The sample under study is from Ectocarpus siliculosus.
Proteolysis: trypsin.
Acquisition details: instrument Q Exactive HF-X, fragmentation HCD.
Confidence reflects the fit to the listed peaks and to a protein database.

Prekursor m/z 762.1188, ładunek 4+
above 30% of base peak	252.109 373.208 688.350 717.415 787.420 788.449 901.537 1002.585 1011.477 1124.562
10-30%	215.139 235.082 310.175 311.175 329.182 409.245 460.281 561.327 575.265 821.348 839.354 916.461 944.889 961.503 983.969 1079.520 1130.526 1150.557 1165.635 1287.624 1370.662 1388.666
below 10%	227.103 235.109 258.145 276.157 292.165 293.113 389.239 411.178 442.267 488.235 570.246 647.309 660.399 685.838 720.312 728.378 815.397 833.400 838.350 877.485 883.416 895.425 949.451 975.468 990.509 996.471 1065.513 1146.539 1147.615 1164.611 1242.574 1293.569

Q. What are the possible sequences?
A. NHPDKGGDPEVFKEITMAYEVLSDPEK (very high, 99%)

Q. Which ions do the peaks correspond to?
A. 276.157: y2 +EK, 373.208: y3 +P, 488.235: y4 +D, 575.265: y5 +S, 688.350: y6 +L, 787.420: y7 +V, 916.461: y8 +E, 1079.520: y9 +Y, 1150.557: y10 +A, 252.109: b2 +NH, 821.348: b8, 411.178: b8^2+, 1146.539: b11 +PEV, 1293.569: b12 +F, 647.309: b12^2+, 983.969: b18^2+, 1065.513: b19^2+ +Y, 258.145: y2-H2O, 1388.666: y25-H2O^2+, 235.082: b2-NH3, 975.468: b18-NH3^2+

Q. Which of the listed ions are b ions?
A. b2, b8, b11, b12, b18 and b19.

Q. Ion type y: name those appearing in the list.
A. y2, y3, y4, y5, y6, y7, y8, y9 and y10.